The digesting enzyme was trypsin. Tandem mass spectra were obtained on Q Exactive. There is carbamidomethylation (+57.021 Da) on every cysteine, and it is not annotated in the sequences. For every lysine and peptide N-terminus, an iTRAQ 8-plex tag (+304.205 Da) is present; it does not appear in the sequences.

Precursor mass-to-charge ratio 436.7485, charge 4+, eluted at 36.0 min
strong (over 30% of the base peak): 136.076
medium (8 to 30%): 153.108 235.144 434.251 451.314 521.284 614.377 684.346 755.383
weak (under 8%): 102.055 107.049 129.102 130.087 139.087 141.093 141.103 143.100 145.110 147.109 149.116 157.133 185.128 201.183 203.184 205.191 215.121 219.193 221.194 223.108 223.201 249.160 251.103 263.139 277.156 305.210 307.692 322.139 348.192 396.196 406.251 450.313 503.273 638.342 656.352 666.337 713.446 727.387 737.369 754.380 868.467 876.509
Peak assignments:
ion	m/z
y1	451.31
y2	614.38
y2 2+	307.69
y3	713.45
y4	876.51
b1	434.25
b2	521.28
b3	684.35
b4	755.38
b5	868.47
b2-H2O	503.27
b3-H2O	666.34
b4-H2O	737.37
a3	656.35
a4	727.39
internal-AI-CO	157.13
internal-AI	185.13
internal-SY-CO	223.11
internal-YV-CO	235.14
internal-SY	251.10
internal-YV	263.14
internal-SYA	322.14
internal-YAI	348.19
immonium E	102.06
immonium Y	136.08
intact tag	305.21
Call: ESYAIYVYK
Estimated confidence: near certain, 99%
Alternatives: none
Modified residues: only the fixed ones; Calculated mass: 1742.9704 Da; Precursor error: -3.2 ppm; Backbone bonds with an ion: 8 of 8; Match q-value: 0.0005; Protein match: Histone H2B (A0A0D5MCQ9); Organism: Ctenopharyngodon idella; Neutral mass: 1742.965 Da; Residues the ladder does not order: none